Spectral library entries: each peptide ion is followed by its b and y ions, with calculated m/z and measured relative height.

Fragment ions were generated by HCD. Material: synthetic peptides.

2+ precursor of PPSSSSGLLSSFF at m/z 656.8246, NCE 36
166.086/29 = y1,
195.113/1 = b2,
282.145/9 = b3,
313.155/24 = y2,
369.177/10 = b4,
456.209/7 = b5,
543.241/5 = b6,
600.262/26 = b7,
713.346/100 = b8,
826.430/27 = b9,
913.463/5 = b10,
1000.495/6 = b11

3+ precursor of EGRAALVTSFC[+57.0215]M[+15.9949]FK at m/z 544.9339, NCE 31
147.113/8 = y1,
243.127/2 = b5++,
294.181/4 = y2,
299.669/5 = b6++,
301.127/1 = y4++,
343.172/2 = b3,
349.203/3 = b7++,
374.661/9 = y5++,
399.727/6 = b8++,
414.210/1 = b4,
418.177/4 = y6++,
441.217/9 = y3,
468.701/5 = y7++,
485.247/17 = b5,
598.331/100 = b6,
601.247/31 = y4,
697.399/52 = b7,
748.316/30 = y5,
798.447/8 = b8,
835.348/34 = y6,
885.479/5 = b9,
936.395/33 = y7,
1032.547/1 = b10,
1035.464/2 = y8

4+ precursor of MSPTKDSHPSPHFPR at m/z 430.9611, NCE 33
175.119/34 = y1,
210.124/3 = y3++,
219.080/22 = b2,
272.172/44 = y2,
278.653/25 = y4++,
279.817/3 = y7+++,
325.503/3 = y8+++,
327.180/69 = y5++,
354.514/7 = y9+++,
370.696/14 = y6++,
392.856/3 = y10+++,
435.555/3 = y11+++,
469.237/16 = y12+++,
487.751/10 = y8++,
501.588/23 = y13+++,
530.599/9 = y14+++,
531.267/12 = y9++,
545.275/4 = b5,
556.299/22 = y4,
583.269/6 = b11++,
588.781/25 = y10++,
652.828/23 = y11++,
653.352/100 = y5,
660.302/4 = b6,
703.352/41 = y12++,
740.384/29 = y6,
837.437/90 = y7,
974.495/3 = y8,
1176.554/3 = y10

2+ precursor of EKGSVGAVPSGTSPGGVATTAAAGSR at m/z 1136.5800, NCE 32
175.119/2 = y1,
258.145/4 = b2,
262.151/1 = y2,
315.166/4 = b3,
319.172/4 = y3,
390.210/3 = y4,
402.198/2 = b4,
461.247/3 = y5,
501.267/5 = b5,
532.284/3 = y6,
558.288/2 = b6,
558.294/2 = y13++,
629.325/11 = b7,
633.331/3 = y7,
728.394/33 = b8,
734.376/4 = b17++,
734.379/4 = y8,
772.887/8 = y18++,
805.416/6 = y9,
822.421/2 = y19++,
825.446/1 = b9,
904.485/1 = y10,
912.479/2 = b10,
961.506/2 = y11,
969.500/1 = b11,
1018.528/2 = y12,
1070.548/1 = b12,
1072.059/2 = y25++,
1115.580/18 = y13,
1157.580/2 = b13,
1202.612/7 = y14,
1303.660/3 = y15,
1360.682/5 = y16,
1447.714/4 = y17,
1467.744/1 = b17,
1538.781/1 = b18,
1544.766/100 = y18,
1643.835/8 = y19,
1714.872/3 = y20,
1771.893/7 = y21,
1811.913/1 = b21,
1870.962/1 = y22

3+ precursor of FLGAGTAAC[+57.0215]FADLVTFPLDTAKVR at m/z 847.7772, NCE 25
175.119/5 = y1,
261.160/42 = b2,
318.181/29 = b3,
389.218/19 = b4,
446.240/6 = b5,
450.269/20 = y8++,
523.803/10 = y9++,
547.287/8 = b6,
574.327/9 = y10++,
618.325/7 = b7,
689.362/9 = b8,
737.917/8 = y13++,
773.435/7 = y14++,
846.970/7 = y15++,
899.531/50 = y8,
926.985/26 = y16++,
962.503/43 = y17++,
998.022/38 = y18++,
1046.599/12 = y9,
1048.546/21 = y19++,
1077.057/58 = y20++,
1112.575/15 = y21++,
1141.086/100 = y22++,
1147.647/27 = y10,
1182.525/11 = b12,
1246.715/7 = y11,
1295.609/6 = b13

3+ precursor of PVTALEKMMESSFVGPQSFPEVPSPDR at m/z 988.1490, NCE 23
175.119/4 = y1,
197.128/5 = b2,
298.176/4 = b3,
369.213/3 = b4,
387.199/7 = y3,
448.727/14 = y8++,
474.231/5 = y4,
482.297/20 = b5,
522.261/4 = y9++,
565.777/1 = y10++,
565.783/1 = b10++,
571.283/72 = y5,
609.299/2 = b11++,
611.340/7 = b6,
652.815/5 = b12++,
670.352/10 = y6,
678.333/47 = y12++,
706.844/40 = y13++,
726.349/8 = b13++,
739.435/4 = b7,
756.378/12 = y14++,
775.883/8 = b14++,
799.394/2 = y7,
804.394/8 = b15++,
829.912/3 = y15++,
896.447/100 = y8,
916.944/6 = y17++,
916.950/6 = b17++,
960.466/11 = b18++,
1001.516/6 = b9,
1034.000/6 = b19++,
1043.516/16 = y9,
1130.548/18 = y10,
1130.558/18 = b10,
1147.048/4 = b21++,
1196.582/7 = b22++,
1217.590/4 = b11,
1258.606/3 = y11,
1304.622/4 = b12,
1355.659/17 = y12,
1383.659/4 = y25++,
1412.680/26 = y13,
1451.691/6 = b13,
1511.749/4 = y14,
1550.759/23 = b14,
1607.781/12 = b15

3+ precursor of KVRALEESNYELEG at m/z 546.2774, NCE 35
205.082/25 = y2,
228.171/2 = b2,
318.166/10 = y3,
349.221/3 = b6++,
384.272/5 = b3,
413.743/7 = b7++,
455.309/3 = b4,
457.259/16 = b8++,
514.280/100 = b9++,
568.393/9 = b5,
595.812/88 = b10++,
660.333/83 = b11++,
697.436/13 = b6,
716.875/15 = b12++,
826.478/14 = b7,
913.510/9 = b8,
1027.553/31 = b9,
1190.616/4 = b10,
1319.659/8 = b11

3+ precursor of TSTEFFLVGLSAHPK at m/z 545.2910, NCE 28
147.113/9 = y1,
189.087/19 = b2,
191.116/4 = y3++,
244.166/18 = y2,
270.150/4 = y5++,
326.692/5 = y6++,
355.203/10 = y7++,
381.224/6 = y3,
404.737/16 = y8++,
419.177/2 = b4,
452.262/9 = y4,
461.279/4 = y9++,
534.814/5 = y10++,
539.294/45 = y5,
566.246/6 = b5,
608.348/15 = y11++,
652.378/15 = y6,
672.869/9 = y12++,
709.399/100 = y7,
723.393/38 = y13++,
766.909/14 = y14++,
808.468/31 = y8,
826.398/10 = b7,
921.552/12 = y9,
1068.620/4 = y10

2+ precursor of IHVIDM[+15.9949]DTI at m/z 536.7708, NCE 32
132.102/42 = y1,
233.150/26 = y2,
251.150/100 = b2,
289.668/2 = b5++,
350.219/93 = b3,
363.186/16 = b6++,
420.700/10 = b7++,
463.303/25 = b4,
471.223/24 = b8++,
578.330/46 = b5,
725.365/25 = b6,
822.391/3 = y7,
840.392/47 = b7,
941.440/15 = b8

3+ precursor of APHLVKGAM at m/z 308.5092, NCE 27
150.058/32 = y1,
221.095/8 = y2,
306.156/7 = b3,
323.705/3 = b6++,
352.216/9 = b7++,
378.215/100 = y7++,
406.212/40 = y4,
426.742/53 = y8++,
505.280/24 = y5,
518.309/3 = b5,
618.364/40 = y6,
703.425/6 = b7,
755.423/18 = y7

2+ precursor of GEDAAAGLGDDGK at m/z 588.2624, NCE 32
147.113/7 = y1,
187.071/56 = b2,
204.134/21 = y2,
302.098/60 = b3,
319.161/37 = y3,
373.135/22 = b4,
434.188/15 = y4,
444.173/12 = b5,
491.210/54 = y5,
515.210/6 = b6,
572.231/3 = b7,
604.294/19 = y6,
661.315/99 = y7,
685.315/1 = b8,
732.352/100 = y8,
803.389/68 = y9,
874.427/21 = y10,
989.453/30 = y11

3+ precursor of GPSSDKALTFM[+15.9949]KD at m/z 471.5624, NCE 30
134.045/7 = y1,
155.081/53 = b2,
242.114/11 = b3,
262.140/39 = y2,
278.625/4 = y4++,
286.637/2 = b6++,
322.156/2 = b7++,
329.146/10 = b4,
329.149/10 = y5++,
378.698/2 = b8++,
385.691/1 = y6++,
409.175/31 = y3,
421.210/2 = y7++,
429.222/2 = b9++,
444.173/2 = b5,
485.257/12 = y8++,
542.771/9 = y9++,
556.244/32 = y4,
572.267/15 = b6,
586.287/24 = y10++,
629.803/100 = y11++,
643.305/33 = b7,
657.291/50 = y5,
678.329/3 = y12++,
756.389/8 = b8,
770.375/17 = y6,
841.412/13 = y7,
857.436/3 = b9,
969.507/3 = y8

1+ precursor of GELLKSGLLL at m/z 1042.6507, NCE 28
187.071/11 = b2,
245.186/3 = y2,
300.155/100 = b3,
413.239/25 = b4,
541.334/9 = b5,
628.366/25 = b6,
630.419/30 = y6,
685.388/16 = b7,
743.503/8 = y7,
798.472/33 = b8,
911.556/25 = b9

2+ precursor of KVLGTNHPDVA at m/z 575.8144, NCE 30
189.123/10 = y2,
228.171/26 = b2,
304.150/2 = y3,
341.255/14 = b3,
375.716/8 = b7++,
401.203/62 = y4,
481.756/93 = b9++,
499.324/8 = b5,
531.291/49 = b10++,
613.367/5 = b6,
652.305/6 = y6,
750.426/52 = b7,
753.353/6 = y7,
810.374/36 = y8,
923.458/100 = y9,
962.505/4 = b9,
1022.527/32 = y10